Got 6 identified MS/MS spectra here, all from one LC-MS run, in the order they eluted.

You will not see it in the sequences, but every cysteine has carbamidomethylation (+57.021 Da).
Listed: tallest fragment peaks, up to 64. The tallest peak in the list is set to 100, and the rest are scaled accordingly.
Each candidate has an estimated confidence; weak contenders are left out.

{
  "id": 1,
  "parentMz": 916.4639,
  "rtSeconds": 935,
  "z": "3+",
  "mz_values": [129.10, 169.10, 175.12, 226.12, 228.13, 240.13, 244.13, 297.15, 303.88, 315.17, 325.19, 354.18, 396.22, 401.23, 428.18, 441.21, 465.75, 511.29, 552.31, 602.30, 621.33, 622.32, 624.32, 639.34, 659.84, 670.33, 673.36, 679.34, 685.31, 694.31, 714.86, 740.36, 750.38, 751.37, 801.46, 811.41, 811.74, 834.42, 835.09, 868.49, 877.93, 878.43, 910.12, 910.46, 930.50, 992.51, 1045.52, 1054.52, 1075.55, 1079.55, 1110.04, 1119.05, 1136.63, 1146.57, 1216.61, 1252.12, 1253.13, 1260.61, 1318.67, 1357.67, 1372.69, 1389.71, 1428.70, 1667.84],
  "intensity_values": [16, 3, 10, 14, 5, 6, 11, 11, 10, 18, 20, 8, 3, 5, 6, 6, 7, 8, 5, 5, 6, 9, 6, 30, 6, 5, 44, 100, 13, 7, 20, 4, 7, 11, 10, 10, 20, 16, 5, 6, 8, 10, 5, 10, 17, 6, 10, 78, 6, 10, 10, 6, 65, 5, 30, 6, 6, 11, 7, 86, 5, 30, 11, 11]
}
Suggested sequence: DKAPVQPQQSPAAAPGGTDEKPSGKER selected as M+1
Match confidence: 99%
Bond coverage: 17 of 26
Neutral mass: 2746.370 Da (M+1 peak)
Peak identities: y13 2+ 679.34; y13 1357.67; y21 2+ 1054.52; y6 673.36; b14 1389.71; y24 2+ 1216.61; b6 639.34; y14 2+ 714.86; int. PVQ 325.19; y24 3+ isotope 811.74; b3 315.17; y8 930.50; y17 2+ 834.42; b2-H2O 226.12; y12 1260.61; b3-H2O 297.15; b2 244.13; y17 1667.84; y14 1428.70; y24 3+ 811.41; b10 1079.55; prec-NH3 3+ 910.46; y22-NH3 2+ 1110.04; y1 175.12; y18 2+ isotope 878.43; y7 801.46; y9 1045.52; b6-NH3 622.32; int. QPQ 354.18; y18 2+ 877.93; b5 511.29; b13 1318.67; y15 2+ 750.38; y8 2+ 465.75; b12 2+ 624.32; b6-H2O 621.33; b9 992.51; b13 2+ 659.84; int. PAA 240.13; int. PQQS 441.21; y25 2+ 1252.12; int. PGGTD 428.18; y11 2+ 602.30; int. VQ 228.13; y10 1146.57; y25 3+ 835.09; b14-NH3 1372.69; prec-H2O 3+ 910.12; y13-H2O 2+ 670.33; y7 2+ 401.23; int. APVQ 396.22; int. AP 169.10

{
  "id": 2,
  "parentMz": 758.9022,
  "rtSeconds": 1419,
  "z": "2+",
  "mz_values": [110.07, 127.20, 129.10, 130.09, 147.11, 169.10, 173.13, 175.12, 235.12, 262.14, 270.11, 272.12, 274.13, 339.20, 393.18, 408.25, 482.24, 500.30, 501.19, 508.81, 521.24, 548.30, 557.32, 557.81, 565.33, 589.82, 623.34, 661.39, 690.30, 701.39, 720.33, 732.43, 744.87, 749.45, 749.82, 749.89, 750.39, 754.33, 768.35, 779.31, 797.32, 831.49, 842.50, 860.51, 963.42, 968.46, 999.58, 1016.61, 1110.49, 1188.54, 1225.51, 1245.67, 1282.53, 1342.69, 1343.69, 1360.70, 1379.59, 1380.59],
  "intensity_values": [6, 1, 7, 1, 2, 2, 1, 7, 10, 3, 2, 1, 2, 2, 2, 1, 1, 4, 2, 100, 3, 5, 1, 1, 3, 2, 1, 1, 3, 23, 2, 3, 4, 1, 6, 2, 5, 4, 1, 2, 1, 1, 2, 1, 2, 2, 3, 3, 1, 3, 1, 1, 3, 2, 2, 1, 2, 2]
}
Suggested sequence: DGVGGDPAVALPHRR
Match confidence: 90%
Precursor mass error: -0.5 ppm
Bond coverage: 6 of 14
Neutral mass: 1515.790 Da
Cleavage: one end was not made by the enzyme
Peak identities: y9 2+ 508.81; y14 2+ 701.39; int. PH 235.12; y1 175.12; imm(H) 110.07; y4-NH3 548.30; prec-NH3 2+ 750.39; y9-NH3 2+ 500.30; y4 565.33; y9-NH3 999.58; y6-NH3 732.43; y9 1016.61; int. GDP 270.11; prec-H2O 2+ 749.89; int. PA 169.10; int. PAVA 339.20; b6 501.19; b14 isotope 1343.69; b14 1342.69; y7-NH3 831.49; y12 2+ 623.34; y6 749.45; y12 1245.67; y10-H2O 2+ isotope 557.81; y10-H2O 2+ 557.32; y5-NH3 661.39; b9 768.35; b3 272.12

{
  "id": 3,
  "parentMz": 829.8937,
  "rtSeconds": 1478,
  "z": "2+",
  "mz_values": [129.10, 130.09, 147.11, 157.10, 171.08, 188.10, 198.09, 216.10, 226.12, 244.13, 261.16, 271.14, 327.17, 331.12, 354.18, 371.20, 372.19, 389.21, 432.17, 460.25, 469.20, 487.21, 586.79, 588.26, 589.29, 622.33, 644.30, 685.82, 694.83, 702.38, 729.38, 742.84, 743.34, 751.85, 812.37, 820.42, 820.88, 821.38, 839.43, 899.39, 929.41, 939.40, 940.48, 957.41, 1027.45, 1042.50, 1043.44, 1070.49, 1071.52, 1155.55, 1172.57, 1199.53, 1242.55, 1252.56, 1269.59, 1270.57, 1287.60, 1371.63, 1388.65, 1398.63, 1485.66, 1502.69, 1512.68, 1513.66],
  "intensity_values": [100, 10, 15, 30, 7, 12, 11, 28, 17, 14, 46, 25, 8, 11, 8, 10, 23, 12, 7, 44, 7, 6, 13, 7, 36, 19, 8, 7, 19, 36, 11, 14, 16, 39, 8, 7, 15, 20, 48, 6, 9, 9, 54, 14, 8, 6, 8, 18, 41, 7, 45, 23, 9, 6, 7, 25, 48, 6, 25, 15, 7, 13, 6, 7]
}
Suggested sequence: GVNTDTMTHLEAQNK
Match confidence: 99%
Precursor mass error: -0.1 ppm
Bond coverage: 13 of 14
Neutral mass: 1657.773 Da
Cleavage: one end was not made by the enzyme
Peak identities: a2 129.10; y8 940.48; y7 839.43; y11 1287.60; y2 261.16; y10 1172.57; y4 460.25; y9 1071.52; y13 2+ 751.85; y6 702.38; y5 589.29; b2 157.10; int. NT 216.10; b12 1270.57; b3 271.14; y12 1388.65; b4 372.19; b11 1199.53; prec-NH3 2+ 821.38; y12 2+ 694.83; b10 1070.49; y13-NH3 2+ 743.34; y1 147.11; b13 1398.63; prec-H2O 2+ 820.88; b9 957.41; y13-H2O 2+ 742.84; y2-NH3 244.13; y10 2+ 586.79; y13 1502.69; y3 389.21; int. NT-CO 188.10; int. NT-H2O 198.09; int. NTD 331.12; y1-NH3 130.09; y3-H2O 371.20; b9-H2O 939.40; a9 929.41; b4-H2O 354.18; y11 2+ 644.30; int. NTDT 432.17; b5-H2O 469.20; y10-NH3 1155.55; b6 588.26; y12-H2O 2+ 685.82; y11-H2O 1269.59; y13-NH3 1485.66; b5 487.21; b12-H2O 1252.56; b14 1512.68; a10 1042.50

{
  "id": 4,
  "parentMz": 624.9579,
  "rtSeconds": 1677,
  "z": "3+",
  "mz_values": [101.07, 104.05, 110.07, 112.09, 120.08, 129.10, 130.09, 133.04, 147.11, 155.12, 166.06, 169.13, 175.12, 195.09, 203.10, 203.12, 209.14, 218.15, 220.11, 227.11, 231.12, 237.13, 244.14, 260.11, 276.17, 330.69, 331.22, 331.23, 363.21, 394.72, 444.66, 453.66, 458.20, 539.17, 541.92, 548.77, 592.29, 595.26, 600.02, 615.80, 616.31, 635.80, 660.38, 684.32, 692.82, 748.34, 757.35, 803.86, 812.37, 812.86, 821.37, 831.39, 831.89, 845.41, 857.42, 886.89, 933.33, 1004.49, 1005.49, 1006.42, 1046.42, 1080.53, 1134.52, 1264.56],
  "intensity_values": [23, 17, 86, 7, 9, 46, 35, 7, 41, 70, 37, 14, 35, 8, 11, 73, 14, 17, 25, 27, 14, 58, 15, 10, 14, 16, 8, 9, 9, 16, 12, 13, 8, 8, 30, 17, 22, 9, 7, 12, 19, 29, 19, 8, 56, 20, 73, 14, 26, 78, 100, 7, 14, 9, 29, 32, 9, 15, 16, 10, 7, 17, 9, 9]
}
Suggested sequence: VMQENSSSFSDLSERR selected as M+1
Match confidence: 99%
Bond coverage: 10 of 15
Neutral mass: 1871.852 Da (M+1 peak)
Peak identities: y14 2+ 821.37; y14-NH3 2+ 812.86; y13 2+ 757.35; a2 203.12; y12 2+ 692.82; y1 175.12; y15 2+ 886.89; y11 2+ 635.80; y14-H2O 2+ 812.37; imm(Q) 101.07; y10 2+ 592.29; y13-H2O 2+ 748.34; y5 660.38; imm(M) 104.05; y9 2+ 548.77; y5 2+ 330.69; b2 231.12; int. MQ 260.11; y7-NH3 845.41; imm(F) 120.08; y2 331.22; y12-NH3 2+ 684.32; imm(R-NH3) 112.09

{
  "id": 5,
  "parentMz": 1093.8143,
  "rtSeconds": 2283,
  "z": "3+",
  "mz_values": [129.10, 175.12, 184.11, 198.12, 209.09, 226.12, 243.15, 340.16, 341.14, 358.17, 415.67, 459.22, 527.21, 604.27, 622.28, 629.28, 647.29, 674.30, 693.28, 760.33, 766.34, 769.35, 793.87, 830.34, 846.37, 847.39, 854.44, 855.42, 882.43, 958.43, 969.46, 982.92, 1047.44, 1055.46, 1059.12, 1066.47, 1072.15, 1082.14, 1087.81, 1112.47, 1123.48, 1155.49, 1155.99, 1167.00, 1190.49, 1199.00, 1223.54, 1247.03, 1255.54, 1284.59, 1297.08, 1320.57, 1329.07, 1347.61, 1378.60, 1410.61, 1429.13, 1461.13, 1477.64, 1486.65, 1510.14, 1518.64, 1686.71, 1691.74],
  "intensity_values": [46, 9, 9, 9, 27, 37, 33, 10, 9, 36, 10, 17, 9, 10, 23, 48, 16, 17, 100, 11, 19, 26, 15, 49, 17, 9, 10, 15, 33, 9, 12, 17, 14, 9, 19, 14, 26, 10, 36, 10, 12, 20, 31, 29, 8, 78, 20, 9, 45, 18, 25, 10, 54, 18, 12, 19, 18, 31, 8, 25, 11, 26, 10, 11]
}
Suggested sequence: NKDTYFLSSEECITAGDFQNKHPNM[+15.9949]CR selected as M+1
Match confidence: 95%
Runners-up: NKDTYFLSSEECITAGDFQNKHP[+15.9949]NMCR selected as M+1 [5%]
Bond coverage: 16 of 26
Neutral mass: 3278.421 Da (M+1 peak)
Peak identities (first sequence): y5 693.28; y20 2+ 1199.00; y22 2+ 1329.07; y6 830.34; y5-CH4SO 629.28; y21 2+ 1255.54; b2-NH3 226.12; b3 358.17; prec-NH3 3+ 1087.81; b2 243.15; b7 882.43; y19 2+ isotope 1155.99; y24 2+ 1461.13; y20-CH4SO 2+ 1167.00; y25 2+ 1518.64; prec-CH4SO 3+ 1072.15; b6 769.35; y22-CH4SO 2+ 1297.08; y25-CH4SO 2+ 1486.65; b5 622.28; y21-CH4SO 2+ 1223.54; y19 2+ 1155.49; y23 2+ 1410.61; y6-CH4SO 766.34; b22-H2O 2+ 1284.59; y10 1347.61; y24-CH4SO 2+ 1429.13; y14 2+ 846.37; y16 2+ 982.92; b4 459.22; y10 2+ 674.30; y17 2+ 1047.44; y23-CH4SO 2+ 1378.60; y19-CH4SO 2+ 1123.48; b8 969.46; y12 2+ 760.33; y14 1691.74; y25-NH3 2+ 1510.14; y6 2+ 415.67; y22-NH3 2+ 1320.57; b5-H2O 604.27; b3-H2O 340.16; a7 854.44; b3-NH3 341.14; y7 958.43; int. DTYF 527.21; y8-NH3 1055.46; y1 175.12; y21-NH3 2+ 1247.03; y20-NH3 2+ 1190.49

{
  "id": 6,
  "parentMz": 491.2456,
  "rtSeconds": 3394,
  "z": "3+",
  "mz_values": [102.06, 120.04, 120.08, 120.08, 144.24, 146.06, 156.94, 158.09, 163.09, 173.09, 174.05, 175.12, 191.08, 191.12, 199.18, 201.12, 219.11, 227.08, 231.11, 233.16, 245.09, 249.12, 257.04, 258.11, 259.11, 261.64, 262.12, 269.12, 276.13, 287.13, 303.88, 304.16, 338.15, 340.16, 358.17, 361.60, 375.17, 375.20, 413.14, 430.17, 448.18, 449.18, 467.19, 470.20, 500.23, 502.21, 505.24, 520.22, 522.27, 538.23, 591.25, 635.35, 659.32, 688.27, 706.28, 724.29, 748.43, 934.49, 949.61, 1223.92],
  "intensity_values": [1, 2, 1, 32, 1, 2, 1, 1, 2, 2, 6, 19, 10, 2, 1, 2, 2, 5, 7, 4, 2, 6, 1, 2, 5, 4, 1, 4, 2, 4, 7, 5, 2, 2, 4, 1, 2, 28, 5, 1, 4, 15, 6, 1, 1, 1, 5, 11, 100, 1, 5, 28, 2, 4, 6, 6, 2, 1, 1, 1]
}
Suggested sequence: EFW[+3.9949]AADIIFAER
Match confidence: 90%
Precursor mass error: +0.4 ppm
Bond coverage: 8 of 11
Neutral mass: 1470.715 Da
Peak identities: y4 522.27; imm(F) 120.08; y3 375.20; y5 635.35; y1 175.12; b3-H2O 449.18; b4-H2O 520.22; a2 249.12; b3 467.19; b6-H2O 706.28; b6 724.29; y2 304.16; b5-H2O 591.25; b2-H2O 259.11; y4-NH3 505.24; int. W[+3.9949]AAD 448.18; y3-NH3 358.17; y2-NH3 287.13; y4 2+ 261.64; y6 748.43; int. FW[+3.9949] 338.15; int. FA 219.11; int. AAD 258.11; int. FA-CO 191.12; b4 538.23; a1 102.06; int. W[+3.9949]A 262.12; y8 934.49; y1-NH3 158.09

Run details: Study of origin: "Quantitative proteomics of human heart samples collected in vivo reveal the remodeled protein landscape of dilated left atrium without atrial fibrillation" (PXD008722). The sample is from Homo sapiens. Sample conditions: material: right atrium biopsy; clinical group: mitral valve regurgitation; fraction: 2. Digest: trypsin. Instrument: Q Exactive (fragmentation by HCD).